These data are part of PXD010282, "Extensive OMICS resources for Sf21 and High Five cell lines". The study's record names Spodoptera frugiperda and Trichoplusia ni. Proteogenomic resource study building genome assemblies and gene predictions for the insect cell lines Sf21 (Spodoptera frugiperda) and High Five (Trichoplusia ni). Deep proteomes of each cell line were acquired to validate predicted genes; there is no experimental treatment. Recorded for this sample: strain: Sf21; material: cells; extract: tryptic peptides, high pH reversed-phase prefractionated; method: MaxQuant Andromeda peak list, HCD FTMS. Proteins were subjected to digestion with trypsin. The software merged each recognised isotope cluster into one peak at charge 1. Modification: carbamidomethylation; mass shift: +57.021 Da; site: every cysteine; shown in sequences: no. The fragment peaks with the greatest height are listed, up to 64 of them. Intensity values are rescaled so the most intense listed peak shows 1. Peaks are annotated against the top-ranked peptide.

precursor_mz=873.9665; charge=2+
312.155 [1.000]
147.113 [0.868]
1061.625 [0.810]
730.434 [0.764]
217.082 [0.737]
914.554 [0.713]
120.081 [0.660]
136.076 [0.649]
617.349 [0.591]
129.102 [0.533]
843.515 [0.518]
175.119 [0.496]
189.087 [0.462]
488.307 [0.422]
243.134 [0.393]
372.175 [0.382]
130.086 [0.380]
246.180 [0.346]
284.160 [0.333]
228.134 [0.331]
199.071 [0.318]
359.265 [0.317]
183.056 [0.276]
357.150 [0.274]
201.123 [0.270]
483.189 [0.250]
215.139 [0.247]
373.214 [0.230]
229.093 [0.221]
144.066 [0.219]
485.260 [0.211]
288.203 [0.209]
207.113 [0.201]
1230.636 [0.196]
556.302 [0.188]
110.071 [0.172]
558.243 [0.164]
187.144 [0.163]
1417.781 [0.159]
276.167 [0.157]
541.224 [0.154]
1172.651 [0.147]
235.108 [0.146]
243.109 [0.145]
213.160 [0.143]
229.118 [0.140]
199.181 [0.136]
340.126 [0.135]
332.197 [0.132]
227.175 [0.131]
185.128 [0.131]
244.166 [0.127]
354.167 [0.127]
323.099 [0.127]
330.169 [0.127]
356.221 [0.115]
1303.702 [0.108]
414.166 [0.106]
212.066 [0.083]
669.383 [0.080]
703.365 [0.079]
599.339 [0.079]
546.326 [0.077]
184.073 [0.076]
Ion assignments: 147.113 [y1 +K], 246.180 [y2 +V], 359.265 [y3 +L], 488.307 [y4 +E], 617.349 [y5 +E], 730.434 [y6 +L], 843.515 [y7 +L], 914.554 [y8 +A], 1061.625 [y9 +F], 1417.781 [y12 +NNQ], 217.082 [b2 +DT], 330.169 [b3 +I], 129.102 [y1-H2O], 130.086 [y1-NH3], 599.339 [y5-H2O], 1172.651 [y10-NH3], 199.071 [b2-H2O], 312.155 [b3-H2O], 541.224 [b5-NH3], 189.087 [a2], 185.128 [int(AL)], 187.144 [int(TI-CO)], 199.181 [int(LL-CO)], 213.160 [int(LV)], 215.139 [int(TI)], 227.175 [int(LL)], 228.134 [int(IN)], 229.093 [int(NN)], 243.109 [int(NQ)], 243.134 [int(LE)], 332.197 [int(FAL)], 354.167 [int(LEE-H2O)], 357.150 [int(NNQ)], 372.175 [int(LEE)], 485.260 [int(LLEE)], 120.081 [F immonium]
Putative peptide: DTINNQFALLEELVK (very strong, 99%)
Formula: C78H127N19O26; Monoisotopic mass: 1745.9200 Da; Backbone bonds with an ion: 11 of 14; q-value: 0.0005; Measured neutral mass: 1745.918 Da; Peptide ends: one end was not made by the enzyme